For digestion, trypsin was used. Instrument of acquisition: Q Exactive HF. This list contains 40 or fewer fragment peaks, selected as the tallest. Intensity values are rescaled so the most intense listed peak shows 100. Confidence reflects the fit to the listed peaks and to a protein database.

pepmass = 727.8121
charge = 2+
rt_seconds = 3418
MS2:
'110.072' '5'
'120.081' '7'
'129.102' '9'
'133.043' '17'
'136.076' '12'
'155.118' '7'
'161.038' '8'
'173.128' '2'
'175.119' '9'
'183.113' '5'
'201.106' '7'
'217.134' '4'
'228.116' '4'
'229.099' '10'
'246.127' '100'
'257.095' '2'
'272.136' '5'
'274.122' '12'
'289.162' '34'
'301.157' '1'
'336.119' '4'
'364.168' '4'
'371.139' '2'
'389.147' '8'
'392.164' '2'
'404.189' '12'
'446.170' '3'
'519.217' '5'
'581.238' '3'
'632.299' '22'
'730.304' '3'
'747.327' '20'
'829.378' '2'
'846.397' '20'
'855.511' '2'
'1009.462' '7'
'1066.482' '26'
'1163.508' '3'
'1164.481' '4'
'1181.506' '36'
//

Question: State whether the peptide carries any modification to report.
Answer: Yes. Modification(s): carbamidomethylation on C1.

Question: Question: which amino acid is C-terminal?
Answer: That is arginine (R).

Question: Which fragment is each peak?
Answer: [(246.127, "a2"), (1181.506, "y10"), (289.162, "y2"), (1066.482, "y9"), (632.299, "y5"), (747.327, "y6"), (846.397, "y7"), (133.043, "a1"), (404.189, "y3"), (274.122, "b2"), (136.076, "Imm-Y"), (175.119, "y1"), (389.147, "b3"), (1009.462, "y8"), (272.136, "y2-NH3"), (519.217, "y4"), (336.119, "int DGY"), (1164.481, "y10-NH3"), (446.170, "b4"), (730.304, "y6-NH3"), (371.139, "b3-H2O")]

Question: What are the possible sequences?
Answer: {"C[Carbamidomethyl]IDGYVDLDDNR": "high, 99%"}

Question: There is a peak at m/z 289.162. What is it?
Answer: Assignment for m/z 289.162: y2, i.e. the last 2 residues (NR), charge 1+.

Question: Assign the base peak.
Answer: m/z 246.127 corresponds to a2, i.e. the first 2 residues (CI), charge 1+, minus CO.